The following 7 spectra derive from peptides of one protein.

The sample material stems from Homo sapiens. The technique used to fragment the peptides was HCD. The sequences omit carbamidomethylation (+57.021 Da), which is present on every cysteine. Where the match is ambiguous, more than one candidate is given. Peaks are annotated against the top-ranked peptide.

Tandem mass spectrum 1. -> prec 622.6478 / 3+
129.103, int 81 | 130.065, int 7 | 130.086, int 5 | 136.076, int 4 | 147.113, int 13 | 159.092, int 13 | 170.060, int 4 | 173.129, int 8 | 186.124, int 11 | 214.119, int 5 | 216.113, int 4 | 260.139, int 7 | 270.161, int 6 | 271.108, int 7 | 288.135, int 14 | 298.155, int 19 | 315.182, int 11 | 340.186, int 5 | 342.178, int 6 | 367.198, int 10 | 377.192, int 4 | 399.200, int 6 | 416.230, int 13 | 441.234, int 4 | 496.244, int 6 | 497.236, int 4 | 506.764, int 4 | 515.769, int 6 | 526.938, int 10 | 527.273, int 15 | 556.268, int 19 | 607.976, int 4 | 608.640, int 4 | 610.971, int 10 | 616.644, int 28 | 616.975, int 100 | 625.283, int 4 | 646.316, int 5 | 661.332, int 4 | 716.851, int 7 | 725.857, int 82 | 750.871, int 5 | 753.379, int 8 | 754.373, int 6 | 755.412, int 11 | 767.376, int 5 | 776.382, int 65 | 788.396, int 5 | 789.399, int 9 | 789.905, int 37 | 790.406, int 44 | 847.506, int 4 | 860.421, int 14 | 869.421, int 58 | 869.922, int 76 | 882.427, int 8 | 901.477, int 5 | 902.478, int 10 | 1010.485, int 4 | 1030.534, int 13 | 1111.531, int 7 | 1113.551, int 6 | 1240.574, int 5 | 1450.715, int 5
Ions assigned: [(129.103, "y(1)-18"), (130.086, "y(1)-17"), (136.076, "Imm-Y"), (147.113, "y(1)"), (159.092, "Imm-W"), (260.139, "int(WT-28)"), (288.135, "int(WT)"), (298.155, "b(2)-17"), (315.182, "b(2)"), (340.186, "int(PLE)"), (367.198, "y(3)"), (377.192, "y(6)^2+"), (399.200, "b(3)-17"), (416.230, "b(3)"), (441.234, "int(TPLE)"), (496.244, "y(4)"), (497.236, "y(8)-17^2+"), (556.268, "y(9)^2+"), (616.644, "parent-18^3+"), (616.975, "parent-17^3+"), (625.283, "y(5)"), (716.851, "y(12)-18^2+"), (725.857, "y(12)^2+"), (753.379, "y(6)"), (755.412, "b(6)"), (767.376, "y(13)-18^2+"), (776.382, "y(13)^2+"), (860.421, "b(14)^2+"), (869.421, "y(14)^2+"), (869.922, "y(14)^2+ isotope"), (882.427, "y(7)"), (1010.485, "y(8)"), (1111.531, "y(9)"), (1113.551, "b(9)"), (1240.574, "y(10)"), (1450.715, "y(12)")]
Assignment: KWTPLETQEKEEGYK (confidence 0.99)

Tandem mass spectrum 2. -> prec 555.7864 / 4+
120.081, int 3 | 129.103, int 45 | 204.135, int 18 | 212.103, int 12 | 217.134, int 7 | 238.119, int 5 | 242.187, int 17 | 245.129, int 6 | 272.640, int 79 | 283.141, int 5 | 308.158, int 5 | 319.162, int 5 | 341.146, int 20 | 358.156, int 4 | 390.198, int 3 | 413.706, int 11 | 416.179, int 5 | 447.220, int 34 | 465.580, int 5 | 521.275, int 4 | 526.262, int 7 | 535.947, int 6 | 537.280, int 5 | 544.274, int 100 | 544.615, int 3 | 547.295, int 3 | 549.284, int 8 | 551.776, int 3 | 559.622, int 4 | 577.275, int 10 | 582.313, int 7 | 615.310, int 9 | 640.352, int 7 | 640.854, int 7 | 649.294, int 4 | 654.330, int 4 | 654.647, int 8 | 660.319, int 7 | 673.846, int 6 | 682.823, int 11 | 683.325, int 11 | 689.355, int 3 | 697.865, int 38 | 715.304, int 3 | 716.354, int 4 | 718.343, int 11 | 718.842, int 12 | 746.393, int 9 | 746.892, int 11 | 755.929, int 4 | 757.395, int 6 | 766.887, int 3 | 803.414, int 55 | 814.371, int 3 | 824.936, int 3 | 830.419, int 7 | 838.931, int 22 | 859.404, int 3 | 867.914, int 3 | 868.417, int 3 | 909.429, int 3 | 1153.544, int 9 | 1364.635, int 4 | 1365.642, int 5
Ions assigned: [(120.081, "Imm-F"), (129.103, "y(1)-18"), (204.135, "y(2)"), (212.103, "int(PN)"), (217.134, "int(PF-28)"), (242.187, "b(2)"), (245.129, "int(PF)"), (272.640, "y(6)^2+"), (283.141, "int(PNA)"), (308.158, "y(7)^2+"), (319.162, "y(3)"), (341.146, "int(PQD)"), (390.198, "y(4)"), (413.706, "y(9)^2+"), (447.220, "y(5)"), (465.580, "b(11)^3+"), (526.262, "y(6)-18"), (535.947, "b(13)^3+"), (544.274, "y(6)"), (559.622, "b(14)^3+"), (615.310, "y(7)"), (640.352, "b(10)^2+"), (640.854, "b(10)^2+ isotope"), (649.294, "int(PPQDPN)"), (660.319, "y(18)^3+"), (689.355, "b(11)-17^2+"), (697.865, "b(11)^2+"), (716.354, "int(PFWER)"), (746.393, "b(12)^2+"), (746.892, "b(12)^2+ isotope"), (803.414, "b(13)^2+"), (830.419, "b(14)-17^2+"), (838.931, "b(14)^2+"), (859.404, "y(16)-17^2+"), (867.914, "y(16)^2+"), (868.417, "y(16)^2+ isotope")]
Assignment: LKPFWERPPQDPNAPGADGK (confidence 0.99)

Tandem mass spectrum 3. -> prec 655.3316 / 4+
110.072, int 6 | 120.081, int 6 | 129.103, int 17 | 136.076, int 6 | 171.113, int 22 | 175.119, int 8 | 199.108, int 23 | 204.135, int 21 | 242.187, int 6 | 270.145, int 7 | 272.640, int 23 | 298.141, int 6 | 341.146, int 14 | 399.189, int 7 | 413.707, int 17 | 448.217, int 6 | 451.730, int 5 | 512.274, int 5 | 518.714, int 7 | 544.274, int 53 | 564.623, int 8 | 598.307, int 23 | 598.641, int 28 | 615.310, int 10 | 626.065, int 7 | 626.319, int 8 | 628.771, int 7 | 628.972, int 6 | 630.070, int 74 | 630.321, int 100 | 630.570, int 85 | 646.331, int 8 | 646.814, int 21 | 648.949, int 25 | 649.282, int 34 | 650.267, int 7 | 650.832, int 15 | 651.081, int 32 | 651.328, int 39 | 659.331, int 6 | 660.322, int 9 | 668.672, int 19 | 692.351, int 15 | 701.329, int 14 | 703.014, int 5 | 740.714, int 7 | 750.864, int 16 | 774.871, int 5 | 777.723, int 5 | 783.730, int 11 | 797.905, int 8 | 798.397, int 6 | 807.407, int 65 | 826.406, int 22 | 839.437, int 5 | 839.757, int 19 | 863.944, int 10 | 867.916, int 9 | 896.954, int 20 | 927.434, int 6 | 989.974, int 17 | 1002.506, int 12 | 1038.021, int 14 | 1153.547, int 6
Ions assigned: [(120.081, "Imm-F"), (129.103, "y(1)-18"), (171.113, "a(2)"), (199.108, "b(2)"), (204.135, "y(2)"), (242.187, "int(LK)"), (270.145, "b(3)"), (272.640, "y(6)^2+"), (298.141, "int(PAE)"), (341.146, "int(PQD)"), (399.189, "b(4)"), (413.707, "y(9)^2+"), (512.274, "b(5)"), (544.274, "y(6)"), (598.307, "b(15)^3+"), (598.641, "b(15)^3+ isotope"), (615.310, "y(7)"), (630.070, "y(23)^4+"), (630.321, "y(23)^4+ isotope"), (630.570, "y(23)^4+ 2nd isotope"), (650.832, "parent-18^4+"), (651.081, "parent-17^4+"), (651.328, "parent-17^4+ isotope"), (660.322, "y(18)^3+"), (668.672, "b(17)^3+"), (692.351, "b(18)^3+"), (703.014, "y(19)^3+"), (740.714, "y(20)^3+"), (774.871, "y(15)^2+"), (783.730, "y(21)^3+"), (807.407, "y(22)^3+"), (826.406, "y(9)"), (839.437, "b(14)^2+"), (839.757, "y(23)^3+"), (867.916, "y(16)^2+"), (896.954, "b(15)^2+"), (989.974, "y(18)^2+"), (1002.506, "b(17)^2+"), (1038.021, "b(18)^2+")]
Assignment: TPAELKPFWERPPQDPNAPGADGK (confidence 0.99)

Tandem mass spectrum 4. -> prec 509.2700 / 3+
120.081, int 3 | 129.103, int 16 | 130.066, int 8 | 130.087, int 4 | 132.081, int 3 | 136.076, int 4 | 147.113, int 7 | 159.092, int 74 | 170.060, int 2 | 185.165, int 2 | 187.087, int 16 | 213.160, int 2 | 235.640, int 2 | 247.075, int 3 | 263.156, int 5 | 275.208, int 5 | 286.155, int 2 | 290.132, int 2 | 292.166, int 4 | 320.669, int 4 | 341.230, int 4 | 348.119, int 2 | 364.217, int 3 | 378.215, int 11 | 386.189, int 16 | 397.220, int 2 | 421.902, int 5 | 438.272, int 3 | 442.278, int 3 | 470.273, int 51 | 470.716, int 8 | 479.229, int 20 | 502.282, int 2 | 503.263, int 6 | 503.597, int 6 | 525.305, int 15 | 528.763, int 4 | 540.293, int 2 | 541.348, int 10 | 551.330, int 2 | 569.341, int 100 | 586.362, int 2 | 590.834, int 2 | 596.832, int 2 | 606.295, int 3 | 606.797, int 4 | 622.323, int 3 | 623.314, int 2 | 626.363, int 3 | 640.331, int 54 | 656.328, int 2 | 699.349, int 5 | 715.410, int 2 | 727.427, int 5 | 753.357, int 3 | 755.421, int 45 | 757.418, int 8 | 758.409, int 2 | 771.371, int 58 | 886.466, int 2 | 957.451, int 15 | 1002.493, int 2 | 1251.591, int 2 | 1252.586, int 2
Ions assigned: [(129.103, "y(1)-18"), (130.087, "y(1)-17"), (136.076, "Imm-Y"), (147.113, "y(1)"), (159.092, "Imm-W"), (235.640, "b(4)^2+"), (247.075, "int(MD)"), (263.156, "y(4)^2+"), (275.208, "y(2)"), (286.155, "int(VW)"), (292.166, "int(YK)"), (320.669, "y(5)^2+"), (341.230, "b(3)"), (378.215, "b(6)^2+"), (386.189, "y(6)^2+"), (438.272, "y(3)"), (442.278, "a(4)"), (470.273, "b(4)"), (470.716, "y(7)-17^2+"), (479.229, "y(7)^2+"), (503.263, "parent-18^3+"), (503.597, "parent-18^3+ isotope"), (525.305, "y(4)"), (528.763, "y(8)^2+"), (541.348, "a(5)"), (551.330, "b(5)-18"), (569.341, "b(5)"), (622.323, "y(5)-18"), (640.331, "y(5)"), (727.427, "a(6)"), (753.357, "y(6)-18"), (755.421, "b(6)"), (771.371, "y(6)"), (886.466, "b(7)"), (957.451, "y(7)"), (1251.591, "b(10)"), (1252.586, "b(10) isotope")]
Assignment: RLAEVWMDSYKK (confidence 0.90)

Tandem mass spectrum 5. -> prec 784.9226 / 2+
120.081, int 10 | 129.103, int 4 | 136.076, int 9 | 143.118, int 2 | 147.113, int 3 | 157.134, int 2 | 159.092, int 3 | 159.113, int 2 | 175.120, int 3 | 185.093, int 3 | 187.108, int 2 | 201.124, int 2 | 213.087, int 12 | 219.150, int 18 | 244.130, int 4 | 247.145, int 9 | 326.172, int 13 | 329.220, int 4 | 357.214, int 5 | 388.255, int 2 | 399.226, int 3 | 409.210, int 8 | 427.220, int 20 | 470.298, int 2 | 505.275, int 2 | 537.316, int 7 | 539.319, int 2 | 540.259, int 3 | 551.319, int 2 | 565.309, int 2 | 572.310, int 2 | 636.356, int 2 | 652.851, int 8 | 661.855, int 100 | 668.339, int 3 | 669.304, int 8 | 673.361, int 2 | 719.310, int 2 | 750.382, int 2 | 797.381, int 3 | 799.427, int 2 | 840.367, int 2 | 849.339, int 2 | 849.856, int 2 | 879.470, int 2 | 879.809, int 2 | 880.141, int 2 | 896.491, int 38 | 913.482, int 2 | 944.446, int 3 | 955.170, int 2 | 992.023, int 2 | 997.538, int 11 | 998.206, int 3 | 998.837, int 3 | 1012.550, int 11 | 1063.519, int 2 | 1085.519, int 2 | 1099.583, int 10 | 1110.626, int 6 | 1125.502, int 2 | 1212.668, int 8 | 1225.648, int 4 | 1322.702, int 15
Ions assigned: [(120.081, "Imm-F"), (129.103, "y(1)-18"), (136.076, "Imm-Y"), (147.113, "y(1)"), (185.093, "int(PD-28)"), (213.087, "int(PD)"), (219.150, "a(2)"), (247.145, "b(2)"), (326.172, "int(PDL)"), (388.255, "y(4)"), (427.220, "int(PDLT)"), (551.319, "y(5)"), (572.310, "b(5)"), (652.851, "y(12)-18^2+"), (661.855, "y(12)^2+"), (673.361, "b(6)"), (879.470, "y(8)-17"), (896.491, "y(8)"), (997.538, "y(9)"), (1110.626, "y(10)"), (1225.648, "y(11)"), (1322.702, "y(12)")]
Assignment: FVPDLTPTFYGAIK (confidence 0.99)

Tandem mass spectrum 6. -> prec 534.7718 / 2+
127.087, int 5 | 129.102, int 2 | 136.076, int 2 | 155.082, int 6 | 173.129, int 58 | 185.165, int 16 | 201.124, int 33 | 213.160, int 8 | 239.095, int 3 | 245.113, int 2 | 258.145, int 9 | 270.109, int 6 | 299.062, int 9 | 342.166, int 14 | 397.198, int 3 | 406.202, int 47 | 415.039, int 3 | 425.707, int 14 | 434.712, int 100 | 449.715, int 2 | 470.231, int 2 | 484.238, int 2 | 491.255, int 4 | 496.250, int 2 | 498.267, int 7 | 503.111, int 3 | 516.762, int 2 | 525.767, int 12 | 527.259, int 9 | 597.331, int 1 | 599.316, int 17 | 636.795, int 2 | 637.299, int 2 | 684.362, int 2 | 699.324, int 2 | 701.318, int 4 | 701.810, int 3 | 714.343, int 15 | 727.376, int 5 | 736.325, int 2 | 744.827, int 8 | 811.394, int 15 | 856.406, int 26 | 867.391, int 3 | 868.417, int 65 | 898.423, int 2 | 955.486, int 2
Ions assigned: [(127.087, "int(GP-28)"), (155.082, "int(GP)"), (173.129, "a(2)"), (201.124, "b(2)"), (245.113, "y(2)"), (258.145, "b(3)"), (270.109, "int(GPD)"), (342.166, "y(3)"), (397.198, "y(7)-18^2+"), (406.202, "y(7)^2+"), (425.707, "y(8)-18^2+"), (434.712, "y(8)^2+"), (470.231, "b(5)"), (491.255, "y(9)^2+"), (498.267, "y(4)"), (525.767, "parent-18^2+"), (599.316, "y(5)"), (714.343, "y(6)"), (727.376, "b(7)"), (811.394, "y(7)"), (868.417, "y(8)")]
Assignment: SLGPDTRPPE (confidence 0.99)

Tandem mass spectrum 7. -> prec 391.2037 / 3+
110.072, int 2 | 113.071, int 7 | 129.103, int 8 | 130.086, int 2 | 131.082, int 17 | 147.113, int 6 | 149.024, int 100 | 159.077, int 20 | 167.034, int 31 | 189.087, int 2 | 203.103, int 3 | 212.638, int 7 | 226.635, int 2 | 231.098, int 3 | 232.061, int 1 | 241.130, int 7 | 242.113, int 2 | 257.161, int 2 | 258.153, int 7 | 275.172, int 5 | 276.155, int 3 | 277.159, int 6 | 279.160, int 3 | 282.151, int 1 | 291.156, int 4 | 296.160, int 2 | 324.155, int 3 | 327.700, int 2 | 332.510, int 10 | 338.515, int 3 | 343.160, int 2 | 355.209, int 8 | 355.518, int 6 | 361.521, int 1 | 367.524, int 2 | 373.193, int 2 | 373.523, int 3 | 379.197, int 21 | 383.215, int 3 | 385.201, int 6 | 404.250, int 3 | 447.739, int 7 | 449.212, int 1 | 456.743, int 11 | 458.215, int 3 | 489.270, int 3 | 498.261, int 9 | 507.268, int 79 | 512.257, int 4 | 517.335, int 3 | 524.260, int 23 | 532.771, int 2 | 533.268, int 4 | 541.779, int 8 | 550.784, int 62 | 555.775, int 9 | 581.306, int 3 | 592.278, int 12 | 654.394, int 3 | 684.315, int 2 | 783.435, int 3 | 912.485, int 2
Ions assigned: [(110.072, "Imm-H"), (129.103, "y(1)-18"), (130.086, "y(1)-17"), (131.082, "a(2)"), (147.113, "y(1)"), (159.077, "b(2)"), (189.087, "int(ST)"), (203.103, "int(TE-28)"), (231.098, "int(TE)"), (242.113, "b(3)-18"), (276.155, "y(2)"), (327.700, "y(5)^2+"), (338.515, "y(8)^3+"), (367.524, "y(9)^3+"), (383.215, "y(6)-18^2+"), (385.201, "parent-18^3+"), (404.250, "y(3)"), (447.739, "y(7)-18^2+"), (456.743, "y(7)^2+"), (498.261, "y(8)-18^2+"), (507.268, "y(8)^2+"), (517.335, "y(4)"), (541.779, "y(9)-18^2+"), (550.784, "y(9)^2+"), (654.394, "y(5)"), (783.435, "y(6)"), (912.485, "y(7)")]
Assignment: ASTEEHLKEK (confidence 0.99)

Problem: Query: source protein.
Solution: Polypeptide N-acetylgalactosaminyltransferase 6 (GALNT6, Q8NCL4).

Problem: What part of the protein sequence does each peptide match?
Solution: TPAELKPFWERPPQDPNAPGADGK (95-118), LKPFWERPPQDPNAPGADGK (99-118), KWTPLETQEKEEGYK (124-138), SLGPDTRPPE (155-164), ASTEEHLKEK (218-227), RLAEVWMDSYKK (430-441), FVPDLTPTFYGAIK (489-502).

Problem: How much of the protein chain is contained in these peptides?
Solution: Of the 622 residues in the protein, the peptides cover 85, or 14%.